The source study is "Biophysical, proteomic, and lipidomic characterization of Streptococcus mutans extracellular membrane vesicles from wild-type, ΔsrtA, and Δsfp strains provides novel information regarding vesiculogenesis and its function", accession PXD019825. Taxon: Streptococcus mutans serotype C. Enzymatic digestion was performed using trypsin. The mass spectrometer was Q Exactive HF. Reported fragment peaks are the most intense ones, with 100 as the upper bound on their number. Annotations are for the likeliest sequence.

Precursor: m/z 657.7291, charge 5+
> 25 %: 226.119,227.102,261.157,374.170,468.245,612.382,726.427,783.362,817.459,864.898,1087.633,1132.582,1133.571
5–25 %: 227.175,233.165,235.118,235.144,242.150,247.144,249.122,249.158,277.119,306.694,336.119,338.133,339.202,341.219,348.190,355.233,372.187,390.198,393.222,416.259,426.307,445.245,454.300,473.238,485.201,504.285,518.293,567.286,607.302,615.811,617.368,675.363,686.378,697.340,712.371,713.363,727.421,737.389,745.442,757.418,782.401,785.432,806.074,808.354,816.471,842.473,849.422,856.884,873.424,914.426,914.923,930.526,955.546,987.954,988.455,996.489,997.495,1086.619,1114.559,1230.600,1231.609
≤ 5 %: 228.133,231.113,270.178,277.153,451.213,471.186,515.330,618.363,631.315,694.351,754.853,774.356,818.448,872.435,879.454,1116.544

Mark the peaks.
261.157 [y(2)], 270.178 [internal-LGV], 336.119 [internal-YGD], 339.202 [internal-PQL], 355.233 [b(4)], 372.187 [y(3)-H2O], 374.170 [internal-PEF], 390.198 [y(3)], 426.307 [a(5)], 454.300 [b(5)], 468.245 [internal-PQLE], 473.238 [internal-PEFV], 518.293 [y(4)], 567.286 [y(9)(2+)], 607.302 [y(10)-NH3(2+)], 615.811 [y(10)(2+)], 617.368 [b(6)], 694.351 [y(6)-H2O], 697.340 [y(11)(2+)], 712.371 [y(6)], 754.853 [y(12)(2+)], 774.356 [y(13)-H2O(2+)], 783.362 [y(13)(2+)], 842.473 [b(8)], 849.422 [y(7)], 864.898 [y(14)(2+)], 914.426 [y(15)(2+)], 955.546 [b(9)], 987.954 [y(16)(2+)], 988.455 [y(16)(2+) 13C], 996.489 [y(8)], 997.495 [y(8) 13C], 1116.544 [y(9)-NH3], 1133.571 [y(9)], 1230.600 [y(10)], 1231.609 [y(10) 13C]

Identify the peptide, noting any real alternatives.
ALLGVYPQLEPEFVYGDYPHFHGHKENK
Confidence in the match: very strong
Another precursor seems to contribute: IFIKGEEISDLNPVQLR/3 at m/z 657.70, with 416.259 [y(3)], 515.330 [y(4)], 612.382 [y(5)], 726.427 [y(6)], 930.526 [b(8)], 1132.582 [b(10)]